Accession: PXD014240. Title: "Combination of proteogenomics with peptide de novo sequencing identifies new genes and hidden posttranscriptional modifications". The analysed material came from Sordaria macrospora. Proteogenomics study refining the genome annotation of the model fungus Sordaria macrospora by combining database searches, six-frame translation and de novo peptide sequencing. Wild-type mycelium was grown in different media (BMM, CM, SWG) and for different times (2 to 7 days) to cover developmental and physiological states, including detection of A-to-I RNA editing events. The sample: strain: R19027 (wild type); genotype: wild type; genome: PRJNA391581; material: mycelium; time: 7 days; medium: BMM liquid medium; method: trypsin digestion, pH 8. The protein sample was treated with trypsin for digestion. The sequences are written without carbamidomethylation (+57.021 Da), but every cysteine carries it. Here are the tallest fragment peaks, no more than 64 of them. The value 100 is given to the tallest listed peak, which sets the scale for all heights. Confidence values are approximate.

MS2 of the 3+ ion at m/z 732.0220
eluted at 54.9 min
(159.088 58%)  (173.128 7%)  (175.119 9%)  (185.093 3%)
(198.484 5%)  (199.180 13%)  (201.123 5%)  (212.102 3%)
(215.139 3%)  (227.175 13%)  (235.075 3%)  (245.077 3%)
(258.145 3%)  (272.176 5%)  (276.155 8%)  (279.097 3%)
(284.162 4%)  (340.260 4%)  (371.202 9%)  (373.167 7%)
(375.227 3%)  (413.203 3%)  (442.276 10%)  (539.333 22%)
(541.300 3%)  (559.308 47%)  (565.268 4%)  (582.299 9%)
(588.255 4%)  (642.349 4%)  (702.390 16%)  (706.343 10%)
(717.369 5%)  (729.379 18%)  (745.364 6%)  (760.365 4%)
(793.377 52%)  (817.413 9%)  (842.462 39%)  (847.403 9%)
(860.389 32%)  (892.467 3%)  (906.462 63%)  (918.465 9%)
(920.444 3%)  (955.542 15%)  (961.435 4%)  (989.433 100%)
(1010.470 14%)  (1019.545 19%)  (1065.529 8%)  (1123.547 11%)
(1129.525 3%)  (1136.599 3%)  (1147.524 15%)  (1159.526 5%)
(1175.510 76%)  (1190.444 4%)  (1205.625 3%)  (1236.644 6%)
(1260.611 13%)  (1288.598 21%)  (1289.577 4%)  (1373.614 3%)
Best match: VRDPNYDEWIISM[+15.9949]PSVEK
Match probability: 99%
Theoretical neutral mass: 2193.0412 Da
Mass error: +1.3 ppm
Explained intensity: 71%
Cleavages seen: 12 of 17
From protein: Ataxin-10 homolog (SMACR_06133, A0A8S8ZJJ3)
Order not shown by the fragments: V1-D3, P4-N5, P14-S15, E17-K18
Assigned peaks: y2 (276.155); y3 (375.227); y5 (559.308); y6 (706.343); y7 (793.377); y8 (906.462); y9 (1019.545); y10 (1205.625); b3 (371.202); b5 (582.299); b6 (745.364); b7 (860.389); b8 (989.433); b9 (1175.510); b9++ (588.255); b10 (1288.598); y2-H2O (258.145); y5-H2O (541.300); y6-CH4SO (642.349); y7-CH4SO (729.379); y8-CH4SO (842.462); y9-CH4SO (955.542); y16-NH3++ (961.435); b5-NH3 (565.268); a6 (717.369); a9 (1147.524); int IS-CO (173.128); int PS (185.093); int II-CO (199.180); int IS (201.123); int PN (212.102); int II (227.175); int SM[+15.9949] (235.075); int DE (245.077); int YD (279.097); int PSV (284.162); int PSVE (413.203)